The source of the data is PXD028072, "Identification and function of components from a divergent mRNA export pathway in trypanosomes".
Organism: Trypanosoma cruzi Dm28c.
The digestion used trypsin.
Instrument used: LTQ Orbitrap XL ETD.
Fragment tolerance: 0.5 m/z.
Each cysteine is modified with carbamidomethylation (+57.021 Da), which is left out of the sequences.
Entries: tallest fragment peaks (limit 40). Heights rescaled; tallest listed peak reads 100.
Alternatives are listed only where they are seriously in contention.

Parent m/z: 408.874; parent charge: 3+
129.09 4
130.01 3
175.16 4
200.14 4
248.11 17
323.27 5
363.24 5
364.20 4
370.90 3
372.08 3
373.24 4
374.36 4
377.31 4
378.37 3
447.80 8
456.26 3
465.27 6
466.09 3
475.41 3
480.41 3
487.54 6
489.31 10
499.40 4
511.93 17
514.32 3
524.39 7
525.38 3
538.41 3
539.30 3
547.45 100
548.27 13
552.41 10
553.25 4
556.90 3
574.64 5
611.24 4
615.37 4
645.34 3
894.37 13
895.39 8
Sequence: MAKPWSFETK
Probability correct: 99%
Modifications: none; Formula: C57H85N13O15S; Share of listed intensity explained: 58%; Order taken from the database: P4-W5, S6-E8, T9-K10
Interpreted peaks: 129.09 [y1-H2O]; 248.11 [y2]; 447.80 [y7 2+]; 489.31 [b8 2+]; 511.93 [y8 2+]; 547.45 [y9 2+]; 611.24 [y5]; 894.37 [y7]; 895.39 [y7 M+1]